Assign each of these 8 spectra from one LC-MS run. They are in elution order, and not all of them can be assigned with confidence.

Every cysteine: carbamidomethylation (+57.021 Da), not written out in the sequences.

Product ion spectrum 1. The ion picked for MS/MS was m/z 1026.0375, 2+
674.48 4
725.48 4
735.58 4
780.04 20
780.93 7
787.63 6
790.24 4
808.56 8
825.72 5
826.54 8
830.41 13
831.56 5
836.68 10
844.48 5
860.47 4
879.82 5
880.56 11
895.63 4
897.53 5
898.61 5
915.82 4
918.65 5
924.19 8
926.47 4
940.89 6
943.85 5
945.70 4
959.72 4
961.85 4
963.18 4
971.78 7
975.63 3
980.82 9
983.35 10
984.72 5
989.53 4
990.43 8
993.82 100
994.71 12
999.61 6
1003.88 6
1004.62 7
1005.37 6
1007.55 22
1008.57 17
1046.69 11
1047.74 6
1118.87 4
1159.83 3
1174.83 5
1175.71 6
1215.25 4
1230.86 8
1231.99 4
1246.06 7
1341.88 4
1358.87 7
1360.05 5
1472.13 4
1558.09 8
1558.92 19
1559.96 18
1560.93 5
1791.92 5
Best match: AQMTM(ox)IQAITDALRTELK isolated at M+1
Confidence in the match: highly likely, 85%
Next best: AQM(ox)TMIQAITDALRTELK isolated at M+1, less likely, 10%
Molecular formula: C86H152N24O29S2 | Intensity explained: 18%
Assigned peaks, assuming the first:
674.48 4 b6-H2O
725.48 4 n/a
735.58 4 n/a
780.04 20 n/a
780.93 7 n/a
787.63 6 n/a
790.24 4 n/a
808.56 8 n/a
825.72 5 n/a
826.54 8 n/a
830.41 13 y7
831.56 5 y7 iso1
836.68 10 n/a
844.48 5 n/a
860.47 4 n/a
879.82 5 n/a
880.56 11 n/a
895.63 4 n/a
897.53 5 n/a
898.61 5 n/a
915.82 4 n/a
918.65 5 n/a
924.19 8 n/a
926.47 4 n/a
940.89 6 n/a
943.85 5 n/a
945.70 4 y8
959.72 4 n/a
961.85 4 n/a
963.18 4 n/a
971.78 7 n/a
975.63 3 n/a
980.82 9 n/a
983.35 10 n/a
984.72 5 n/a
989.53 4 n/a
990.43 8 y17(2+)
993.82 100 n/a
994.71 12 n/a
999.61 6 n/a
1003.88 6 n/a
1004.62 7 b9
1005.37 6 n/a
1007.55 22 n/a
1008.57 17 n/a
1046.69 11 y9
1047.74 6 y9 iso1
1118.87 4 n/a
1159.83 3 y10
1174.83 5 n/a
1175.71 6 n/a
1215.25 4 n/a
1230.86 8 y11
1231.99 4 y11 iso1
1246.06 7 n/a
1341.88 4 y12-NH3
1358.87 7 y12
1360.05 5 y12 iso1
1472.13 4 n/a
1558.09 8 n/a
1558.92 19 n/a
1559.96 18 n/a
1560.93 5 b14
1791.92 5 n/a

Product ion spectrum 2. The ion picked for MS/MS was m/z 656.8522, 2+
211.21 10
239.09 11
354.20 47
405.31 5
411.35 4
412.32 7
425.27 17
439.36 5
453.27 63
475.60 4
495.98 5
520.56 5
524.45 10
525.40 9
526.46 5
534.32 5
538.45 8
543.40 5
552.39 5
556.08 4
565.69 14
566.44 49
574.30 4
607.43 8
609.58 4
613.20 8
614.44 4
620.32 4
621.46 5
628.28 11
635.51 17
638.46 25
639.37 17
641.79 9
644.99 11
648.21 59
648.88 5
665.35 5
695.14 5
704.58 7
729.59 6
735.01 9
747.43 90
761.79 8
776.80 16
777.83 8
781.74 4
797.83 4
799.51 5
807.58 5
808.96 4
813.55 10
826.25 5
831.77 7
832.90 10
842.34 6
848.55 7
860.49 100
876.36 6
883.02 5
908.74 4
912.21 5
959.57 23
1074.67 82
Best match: (+26)-VLDVIVNEEEK
Confidence in the match: highly likely, 90%
Intensity explained: 54%
Assigned peaks:
211.21 10 a2
239.09 11 b2
354.20 47 b3
405.31 5 y3
411.35 4 n/a
412.32 7 n/a
425.27 17 a4
439.36 5 n/a
453.27 63 b4
475.60 4 n/a
495.98 5 n/a
520.56 5 n/a
524.45 10 n/a
525.40 9 n/a
526.46 5 n/a
534.32 5 y4
538.45 8 n/a
543.40 5 n/a
552.39 5 n/a
556.08 4 n/a
565.69 14 n/a
566.44 49 b5
574.30 4 n/a
607.43 8 n/a
609.58 4 n/a
613.20 8 n/a
614.44 4 n/a
620.32 4 n/a
621.46 5 n/a
628.28 11 n/a
635.51 17 n/a
638.46 25 n/a
639.37 17 n/a
641.79 9 n/a
644.99 11 n/a
648.21 59 n/a
648.88 5 n/a
665.35 5 b6
695.14 5 n/a
704.58 7 n/a
729.59 6 n/a
735.01 9 n/a
747.43 90 y6
761.79 8 n/a
776.80 16 n/a
777.83 8 n/a
781.74 4 n/a
797.83 4 n/a
799.51 5 n/a
807.58 5 n/a
808.96 4 n/a
813.55 10 n/a
826.25 5 n/a
831.77 7 n/a
832.90 10 n/a
842.34 6 n/a
848.55 7 n/a
860.49 100 y7
876.36 6 n/a
883.02 5 n/a
908.74 4 n/a
912.21 5 n/a
959.57 23 y8
1074.67 82 y9

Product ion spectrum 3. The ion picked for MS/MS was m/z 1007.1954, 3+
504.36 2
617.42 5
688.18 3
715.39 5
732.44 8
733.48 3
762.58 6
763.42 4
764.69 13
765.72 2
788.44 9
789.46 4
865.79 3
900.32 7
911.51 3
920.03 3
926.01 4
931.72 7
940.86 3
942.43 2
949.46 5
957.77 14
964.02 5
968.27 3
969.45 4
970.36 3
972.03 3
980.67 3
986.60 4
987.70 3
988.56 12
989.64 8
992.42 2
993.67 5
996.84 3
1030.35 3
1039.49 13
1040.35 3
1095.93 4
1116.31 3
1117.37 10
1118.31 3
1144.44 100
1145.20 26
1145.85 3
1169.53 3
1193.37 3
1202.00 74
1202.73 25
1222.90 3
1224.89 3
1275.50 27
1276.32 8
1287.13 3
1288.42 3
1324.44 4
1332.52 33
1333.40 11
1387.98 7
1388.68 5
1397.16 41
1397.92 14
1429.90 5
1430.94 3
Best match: ILENFDPIYDATVVQRLQ(deam)DAEAVTIGK
Confidence in the match: highly likely, 85%
Molecular formula: C135H215N33O45 | Intensity explained: 58%
Assigned peaks:
504.36 2 n/a
617.42 5 b5
688.18 3 n/a
715.39 5 n/a
732.44 8 b6
733.48 3 b6 iso1
762.58 6 n/a
763.42 4 n/a
764.69 13 y14(2+)
765.72 2 n/a
788.44 9 y8
789.46 4 y8 iso1
865.79 3 n/a
900.32 7 n/a
911.51 3 n/a
920.03 3 n/a
926.01 4 n/a
931.72 7 n/a
940.86 3 n/a
942.43 2 b8
949.46 5 n/a
957.77 14 y18(2+)
964.02 5 n/a
968.27 3 n/a
969.45 4 n/a
970.36 3 n/a
972.03 3 n/a
980.67 3 n/a
986.60 4 n/a
987.70 3 n/a
988.56 12 n/a
989.64 8 n/a
992.42 2 n/a
993.67 5 n/a
996.84 3 n/a
1030.35 3 n/a
1039.49 13 y19(2+)
1040.35 3 n/a
1095.93 4 n/a
1116.31 3 n/a
1117.37 10 n/a
1118.31 3 n/a
1144.44 100 y21(2+)
1145.20 26 n/a
1145.85 3 n/a
1169.53 3 n/a
1193.37 3 n/a
1202.00 74 y22(2+)
1202.73 25 n/a
1222.90 3 n/a
1224.89 3 n/a
1275.50 27 y23(2+)
1276.32 8 n/a
1287.13 3 n/a
1288.42 3 n/a
1324.44 4 n/a
1332.52 33 y24(2+)
1333.40 11 n/a
1387.98 7 n/a
1388.68 5 n/a
1397.16 41 y25(2+)
1397.92 14 n/a
1429.90 5 y13
1430.94 3 y13 iso1

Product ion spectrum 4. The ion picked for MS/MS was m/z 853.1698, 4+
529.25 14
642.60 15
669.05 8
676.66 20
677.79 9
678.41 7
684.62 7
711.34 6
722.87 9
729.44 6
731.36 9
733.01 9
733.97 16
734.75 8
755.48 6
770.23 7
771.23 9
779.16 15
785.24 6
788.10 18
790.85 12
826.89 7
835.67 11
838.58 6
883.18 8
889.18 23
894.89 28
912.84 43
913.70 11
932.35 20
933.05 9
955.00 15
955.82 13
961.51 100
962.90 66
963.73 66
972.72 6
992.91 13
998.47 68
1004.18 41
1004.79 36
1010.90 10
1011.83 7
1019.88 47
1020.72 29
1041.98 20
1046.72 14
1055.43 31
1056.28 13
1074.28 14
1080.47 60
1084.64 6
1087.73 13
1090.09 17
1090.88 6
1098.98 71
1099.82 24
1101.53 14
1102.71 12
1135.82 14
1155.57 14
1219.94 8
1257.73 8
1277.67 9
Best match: ATDLQSIQDEISALTDEIDGISNRTEFN(deam)GKK
Confidence in the match: more likely than not, 75%
Next best: ATDLQSIQDEISALTDEIDGISN(deam)RTEFNGKK, less likely, 20%
Assigned peaks, assuming the first:
529.25 14 b5
642.60 15 n/a
669.05 8 n/a
676.66 20 n/a
677.79 9 n/a
678.41 7 n/a
684.62 7 n/a
711.34 6 b7-H2O
722.87 9 n/a
729.44 6 b7
731.36 9 n/a
733.01 9 y20(3+)
733.97 16 y13(2+)
734.75 8 n/a
755.48 6 n/a
770.23 7 n/a
771.23 9 n/a
779.16 15 n/a
785.24 6 n/a
788.10 18 n/a
790.85 12 n/a
826.89 7 n/a
835.67 11 n/a
838.58 6 n/a
883.18 8 n/a
889.18 23 n/a
894.89 28 n/a
912.84 43 y16(2+)
913.70 11 n/a
932.35 20 y25(3+)
933.05 9 n/a
955.00 15 n/a
955.82 13 n/a
961.51 100 y26(3+)
962.90 66 y17(2+)
963.73 66 n/a
972.72 6 n/a
992.91 13 n/a
998.47 68 n/a
1004.18 41 y27(3+)
1004.79 36 n/a
1010.90 10 n/a
1011.83 7 n/a
1019.88 47 y18(2+)
1020.72 29 n/a
1041.98 20 n/a
1046.72 14 n/a
1055.43 31 y19(2+)
1056.28 13 n/a
1074.28 14 n/a
1080.47 60 n/a
1084.64 6 n/a
1087.73 13 n/a
1090.09 17 n/a
1090.88 6 n/a
1098.98 71 y20(2+)
1099.82 24 n/a
1101.53 14 b10
1102.71 12 b10 iso1
1135.82 14 n/a
1155.57 14 y21(2+)
1219.94 8 y22(2+)
1257.73 8 n/a
1277.67 9 n/a

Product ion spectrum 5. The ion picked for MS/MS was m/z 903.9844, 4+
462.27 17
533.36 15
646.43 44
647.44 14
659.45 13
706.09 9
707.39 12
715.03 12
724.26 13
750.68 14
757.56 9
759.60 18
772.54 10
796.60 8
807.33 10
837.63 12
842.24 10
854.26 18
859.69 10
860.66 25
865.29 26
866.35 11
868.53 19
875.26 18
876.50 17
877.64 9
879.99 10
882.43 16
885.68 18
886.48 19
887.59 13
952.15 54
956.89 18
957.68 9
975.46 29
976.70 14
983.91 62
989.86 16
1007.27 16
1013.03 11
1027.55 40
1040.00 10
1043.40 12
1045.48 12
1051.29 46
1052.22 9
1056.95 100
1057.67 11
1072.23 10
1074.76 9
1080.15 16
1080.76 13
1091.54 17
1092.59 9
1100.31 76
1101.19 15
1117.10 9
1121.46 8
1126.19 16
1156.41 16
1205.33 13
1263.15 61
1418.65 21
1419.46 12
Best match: AADELEKDGISAEVVDLRTVSPLDIDTIIASVEK isolated at M+1
Confidence in the match: highly likely, 90%
Molecular formula: C156H263N39O58 | Intensity explained: 44%
Assigned peaks:
462.27 17 y4
533.36 15 y5
646.43 44 y6
647.44 14 y6 iso1
659.45 13 n/a
706.09 9 n/a
707.39 12 n/a
715.03 12 b14(2+)
724.26 13 n/a
750.68 14 n/a
757.56 9 b7
759.60 18 y7
772.54 10 n/a
796.60 8 n/a
807.33 10 n/a
837.63 12 n/a
842.24 10 n/a
854.26 18 n/a
859.69 10 n/a
860.66 25 y8
865.29 26 n/a
866.35 11 n/a
868.53 19 n/a
875.26 18 n/a
876.50 17 n/a
877.64 9 n/a
879.99 10 n/a
882.43 16 n/a
885.68 18 n/a
886.48 19 n/a
887.59 13 n/a
952.15 54 b27(3+)
956.89 18 b18(2+)
957.68 9 n/a
975.46 29 y9
976.70 14 n/a
983.91 62 n/a
989.86 16 n/a
1007.27 16 b19(2+)
1013.03 11 n/a
1027.55 40 b29(3+)
1040.00 10 n/a
1043.40 12 y19(2+)
1045.48 12 n/a
1051.29 46 b30(3+)
1052.22 9 n/a
1056.95 100 b20(2+)
1057.67 11 n/a
1072.23 10 n/a
1074.76 9 n/a
1080.15 16 n/a
1080.76 13 n/a
1091.54 17 n/a
1092.59 9 n/a
1100.31 76 b21(2+)
1101.19 15 n/a
1117.10 9 n/a
1121.46 8 n/a
1126.19 16 n/a
1156.41 16 n/a
1205.33 13 b23(2+)
1263.15 61 n/a
1418.65 21 n/a
1419.46 12 n/a

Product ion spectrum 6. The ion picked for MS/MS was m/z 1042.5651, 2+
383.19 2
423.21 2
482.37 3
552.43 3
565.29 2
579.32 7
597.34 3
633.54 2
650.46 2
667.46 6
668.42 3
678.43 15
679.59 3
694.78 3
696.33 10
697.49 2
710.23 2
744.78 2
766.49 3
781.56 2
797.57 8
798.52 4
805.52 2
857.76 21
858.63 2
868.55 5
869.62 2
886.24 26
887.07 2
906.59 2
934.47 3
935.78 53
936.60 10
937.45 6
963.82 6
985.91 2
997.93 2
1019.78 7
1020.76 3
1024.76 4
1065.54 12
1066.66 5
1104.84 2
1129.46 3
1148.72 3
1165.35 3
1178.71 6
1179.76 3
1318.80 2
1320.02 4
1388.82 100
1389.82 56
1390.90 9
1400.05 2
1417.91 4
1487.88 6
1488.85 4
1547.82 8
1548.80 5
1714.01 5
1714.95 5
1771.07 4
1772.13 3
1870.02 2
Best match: TIVGPEVPLIEGLVDEFEK
Confidence in the match: almost certain, 99%
Molecular formula: C96H154N20O31 | Intensity explained: 80%
Assigned peaks:
383.19 2 n/a
423.21 2 n/a
482.37 3 n/a
552.43 3 y4
565.29 2 n/a
579.32 7 b6-H2O
597.34 3 b6
633.54 2 n/a
650.46 2 y5-NH3
667.46 6 y5
668.42 3 n/a
678.43 15 b7-H2O
679.59 3 b7-H2O iso1
694.78 3 n/a
696.33 10 b7
697.49 2 b7 iso1
710.23 2 n/a
744.78 2 n/a
766.49 3 y6
781.56 2 n/a
797.57 8 n/a
798.52 4 n/a
805.52 2 n/a
857.76 21 y15(2+)
858.63 2 n/a
868.55 5 n/a
869.62 2 n/a
886.24 26 y16(2+)
887.07 2 n/a
906.59 2 b9
934.47 3 n/a
935.78 53 y17(2+)
936.60 10 y8
937.45 6 y8 iso1
963.82 6 n/a
985.91 2 n/a
997.93 2 n/a
1019.78 7 b10
1020.76 3 b10 iso1
1024.76 4 n/a
1065.54 12 y9
1066.66 5 y9 iso1
1104.84 2 n/a
1129.46 3 n/a
1148.72 3 b11
1165.35 3 n/a
1178.71 6 y10
1179.76 3 y10 iso1
1318.80 2 b13
1320.02 4 n/a
1388.82 100 y12
1389.82 56 y12 iso1
1390.90 9 n/a
1400.05 2 b14-H2O
1417.91 4 b14
1487.88 6 y13
1488.85 4 y13 iso1
1547.82 8 n/a
1548.80 5 n/a
1714.01 5 y15
1714.95 5 y15 iso1
1771.07 4 y16
1772.13 3 y16 iso1
1870.02 2 y17

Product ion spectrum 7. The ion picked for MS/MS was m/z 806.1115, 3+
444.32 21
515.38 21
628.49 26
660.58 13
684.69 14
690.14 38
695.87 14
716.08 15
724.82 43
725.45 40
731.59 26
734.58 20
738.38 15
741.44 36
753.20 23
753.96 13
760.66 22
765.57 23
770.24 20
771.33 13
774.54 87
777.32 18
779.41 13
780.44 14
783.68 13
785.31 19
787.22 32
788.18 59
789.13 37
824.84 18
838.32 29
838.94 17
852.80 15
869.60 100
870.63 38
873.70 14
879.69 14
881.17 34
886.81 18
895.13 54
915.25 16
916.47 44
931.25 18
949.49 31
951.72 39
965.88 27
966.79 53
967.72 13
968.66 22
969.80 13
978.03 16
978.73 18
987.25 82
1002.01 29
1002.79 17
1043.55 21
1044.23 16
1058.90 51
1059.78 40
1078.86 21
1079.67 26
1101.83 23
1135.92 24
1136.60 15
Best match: AVTSRGFDGDALEEVGAIIALALK
Confidence in the match: highly likely, 90%
Molecular formula: C107H178N28O35 | Intensity explained: 40%
Assigned peaks:
444.32 21 y4
515.38 21 y5 or b5
628.49 26 y6
660.58 13 b13(2+)
684.69 14 n/a
690.14 38 n/a
695.87 14 n/a
716.08 15 b14-H2O(2+) or y21(3+)
724.82 43 b14(2+)
725.45 40 n/a
731.59 26 n/a
734.58 20 n/a
738.38 15 n/a
741.44 36 y7
753.20 23 n/a
753.96 13 n/a
760.66 22 n/a
765.57 23 b15-H2O(2+)
770.24 20 n/a
771.33 13 n/a
774.54 87 b15(2+)
777.32 18 n/a
779.41 13 n/a
780.44 14 n/a
783.68 13 n/a
785.31 19 n/a
787.22 32 n/a
788.18 59 n/a
789.13 37 n/a
824.84 18 n/a
838.32 29 b17(2+)
838.94 17 n/a
852.80 15 n/a
869.60 100 y9
870.63 38 y9 iso1
873.70 14 n/a
879.69 14 n/a
881.17 34 n/a
886.81 18 n/a
895.13 54 b18(2+)
915.25 16 n/a
916.47 44 n/a
931.25 18 n/a
949.49 31 n/a
951.72 39 y19(2+) or b19(2+)
965.88 27 n/a
966.79 53 n/a
967.72 13 n/a
968.66 22 y10
969.80 13 y10 iso1
978.03 16 n/a
978.73 18 n/a
987.25 82 b20(2+)
1002.01 29 n/a
1002.79 17 n/a
1043.55 21 b21(2+)
1044.23 16 n/a
1058.90 51 n/a
1059.78 40 n/a
1078.86 21 n/a
1079.67 26 n/a
1101.83 23 n/a
1135.92 24 b23(2+)
1136.60 15 n/a

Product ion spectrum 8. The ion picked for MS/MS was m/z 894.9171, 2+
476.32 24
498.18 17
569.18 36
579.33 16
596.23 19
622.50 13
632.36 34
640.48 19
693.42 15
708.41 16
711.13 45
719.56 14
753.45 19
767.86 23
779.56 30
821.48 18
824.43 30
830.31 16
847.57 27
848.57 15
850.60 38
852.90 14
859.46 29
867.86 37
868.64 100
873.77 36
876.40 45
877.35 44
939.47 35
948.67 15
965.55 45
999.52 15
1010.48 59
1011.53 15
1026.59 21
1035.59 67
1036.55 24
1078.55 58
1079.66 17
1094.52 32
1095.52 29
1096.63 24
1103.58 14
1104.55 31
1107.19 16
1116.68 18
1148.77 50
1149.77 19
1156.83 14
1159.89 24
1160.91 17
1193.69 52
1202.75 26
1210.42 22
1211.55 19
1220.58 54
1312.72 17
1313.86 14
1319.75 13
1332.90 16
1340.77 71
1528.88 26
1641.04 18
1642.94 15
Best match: (+26)-LWGDAPLADLDFGMNQ
Confidence in the match: highly likely, 85%
Intensity explained: 38%
Assigned peaks:
476.32 24 n/a
498.18 17 b4
569.18 36 b5
579.33 16 y5-NH3
596.23 19 y5
622.50 13 n/a
632.36 34 n/a
640.48 19 n/a
693.42 15 y6-H2O
708.41 16 n/a
711.13 45 y6
719.56 14 n/a
753.45 19 n/a
767.86 23 n/a
779.56 30 b7
821.48 18 n/a
824.43 30 y7
830.31 16 n/a
847.57 27 n/a
848.57 15 n/a
850.60 38 b8
852.90 14 n/a
859.46 29 n/a
867.86 37 n/a
868.64 100 n/a
873.77 36 n/a
876.40 45 n/a
877.35 44 n/a
939.47 35 y8
948.67 15 n/a
965.55 45 b9
999.52 15 n/a
1010.48 59 y9
1011.53 15 y9 iso1
1026.59 21 n/a
1035.59 67 n/a
1036.55 24 n/a
1078.55 58 b10
1079.66 17 b10 iso1
1094.52 32 n/a
1095.52 29 n/a
1096.63 24 n/a
1103.58 14 n/a
1104.55 31 n/a
1107.19 16 n/a
1116.68 18 n/a
1148.77 50 n/a
1149.77 19 n/a
1156.83 14 n/a
1159.89 24 n/a
1160.91 17 n/a
1193.69 52 b11
1202.75 26 n/a
1210.42 22 n/a
1211.55 19 n/a
1220.58 54 y11
1312.72 17 n/a
1313.86 14 n/a
1319.75 13 n/a
1332.90 16 n/a
1340.77 71 b12
1528.88 26 b14
1641.04 18 n/a
1642.94 15 b15

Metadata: Material from Bacillus subtilis subsp. subtilis str. 168 was analysed. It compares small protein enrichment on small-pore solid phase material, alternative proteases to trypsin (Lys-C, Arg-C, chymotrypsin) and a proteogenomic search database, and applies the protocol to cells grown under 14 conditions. Sample conditions: strain: 168 trp+; material: cells (intracellular proteins); extract: Lys-C digest; method: LTQ Orbitrap Elite, CID. Proteolytic enzyme: trypsin. MS/MS fragmentation: CID. Expect fragment mass errors of up to 0.5 m/z.